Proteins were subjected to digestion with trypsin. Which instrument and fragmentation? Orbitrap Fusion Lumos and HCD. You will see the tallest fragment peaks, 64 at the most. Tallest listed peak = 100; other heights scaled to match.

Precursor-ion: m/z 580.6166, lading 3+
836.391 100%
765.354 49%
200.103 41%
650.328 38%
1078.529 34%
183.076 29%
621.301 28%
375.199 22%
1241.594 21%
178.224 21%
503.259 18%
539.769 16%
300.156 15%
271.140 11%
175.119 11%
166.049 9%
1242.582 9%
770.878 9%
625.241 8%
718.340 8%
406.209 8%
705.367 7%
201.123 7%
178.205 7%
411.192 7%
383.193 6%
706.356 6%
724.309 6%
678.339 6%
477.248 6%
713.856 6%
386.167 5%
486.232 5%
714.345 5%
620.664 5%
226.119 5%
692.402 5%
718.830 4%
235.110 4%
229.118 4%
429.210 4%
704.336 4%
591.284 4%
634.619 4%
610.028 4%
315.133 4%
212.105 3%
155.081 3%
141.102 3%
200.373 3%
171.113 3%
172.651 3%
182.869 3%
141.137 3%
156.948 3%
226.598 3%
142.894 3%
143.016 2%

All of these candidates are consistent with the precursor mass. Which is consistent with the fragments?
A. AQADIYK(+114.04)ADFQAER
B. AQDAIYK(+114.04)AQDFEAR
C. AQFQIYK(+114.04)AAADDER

A, which is AQADIYK(+114.04)ADFQAER. The b and y ions that match come to 14 for A, 12 for B and 4 for C.

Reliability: 0.99
Peaks accounted for: 175.119 [y1], 183.076 [b2-NH3], 200.103 [b2], 201.123 [int(DI-CO)], 229.118 [int(DI)], 271.140 [b3], 300.156 [int(ADI)], 315.133 [int(QAD)], 375.199 [y3], 386.167 [b4], 406.209 [int(YK(+114.04))], 429.210 [int(K(+114.04)AD)], 477.248 [int(YK(+114.04)A)], 486.232 [y4-NH3], 503.259 [y4], 539.769 [y8 2+], 621.301 [y9 2+], 650.328 [y5], 765.354 [y6], 770.878 [y12 2+], 836.391 [y7], 1078.529 [y8], 1241.594 [y9]